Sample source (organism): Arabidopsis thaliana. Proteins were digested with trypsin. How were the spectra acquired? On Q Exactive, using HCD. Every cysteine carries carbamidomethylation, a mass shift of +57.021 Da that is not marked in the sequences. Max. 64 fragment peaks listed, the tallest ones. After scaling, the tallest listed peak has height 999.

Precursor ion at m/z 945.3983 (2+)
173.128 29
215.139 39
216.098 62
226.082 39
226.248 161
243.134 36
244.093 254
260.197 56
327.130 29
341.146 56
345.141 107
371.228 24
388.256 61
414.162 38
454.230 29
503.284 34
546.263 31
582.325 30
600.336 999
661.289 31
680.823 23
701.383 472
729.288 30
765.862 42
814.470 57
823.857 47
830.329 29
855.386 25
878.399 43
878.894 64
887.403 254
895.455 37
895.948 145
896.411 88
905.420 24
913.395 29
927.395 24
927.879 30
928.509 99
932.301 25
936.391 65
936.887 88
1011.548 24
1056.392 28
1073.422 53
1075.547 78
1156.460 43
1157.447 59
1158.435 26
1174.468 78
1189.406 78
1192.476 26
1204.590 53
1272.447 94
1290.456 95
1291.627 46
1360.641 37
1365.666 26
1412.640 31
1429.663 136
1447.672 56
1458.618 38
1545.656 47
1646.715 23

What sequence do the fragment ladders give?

The precursor has m/z 945.3983 and charge 2+, which gives a neutral mass of 1888.782 Da.

y ladder as read from the C-terminus, with water plus a proton (19.018) as the base:
y2 260.197: +241.179 = tentatively K + L/I, order unknown
y3 388.256: +128.059 = Q
y4 503.284: +115.028 = D
y5 600.336: +97.052 = P
y6 701.383: +101.047 = T
y7 814.470: +113.087 = L/I
y8 928.509: +114.039 = N
y9 1075.547: +147.038 = M(+15.99)
y10 1204.590: +129.043 = E
y11 1291.627: +87.037 = S
y12 1458.618: +166.991 = S(+79.97)
y13 1545.656: +87.038 = S
The last y ion falls 344.13 short of MH+, which corresponds to an unread stretch

b ladder (N-terminus first), start = proton (1.007):
b2 244.093: +243.086 = tentatively D + Q, or E + N, or G + W, order unknown
b3 345.141: +101.048 = T
b 1189.406: +844.265 = an unread stretch
b 1290.456: +101.050 = T

Combined: [243.086 Da]TSS[Phospho]SEM[Oxidation]NLTPDQ[241.179 Da]. These steps give only the mass of each gap. Leu and Ile weigh the same, so both are written L.

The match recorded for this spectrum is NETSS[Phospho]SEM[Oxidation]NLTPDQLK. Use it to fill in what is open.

NE weighs 243.086, for the gap of 243.086.
LK weighs 241.179, for the gap of 241.179.
Whole peptide: calculated 1888.776 Da, measured 1888.782.

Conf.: 90%
Competing matches: NETSSS[Phospho]EM[Oxidation]NLTPDQLK [5%]
Fragment assignments (first sequence):
y2: 260.197
y3: 388.256
y4: 503.284
y5: 600.336
y6: 701.383
y7: 814.470
y8: 928.509
y9: 1075.547
y10: 1204.590
y11: 1291.627
y12: 1458.618
y13: 1545.656
y14++: 823.857
b2: 244.093
b3: 345.141
b10: 1189.406
b11: 1290.456
y3-NH3: 371.228
y5-H2O: 582.325
y9-CH4SO: 1011.548
y12-H3PO4: 1360.641
y12-H3PO4++: 680.823
y13-H3PO4: 1447.672
b2-H2O: 226.082
b3-H2O: 327.130
b4-H2O: 414.162
b11-H3PO4: 1192.476
b11-H2O: 1272.447
a2: 216.098
prec-H3PO4++: 896.411
prec-CH4SO++: 913.395
prec-H2O++: 936.391
prec-NH3++: 936.887
int(LT): 215.139
int(PDQ): 341.146
int(PDQL): 454.230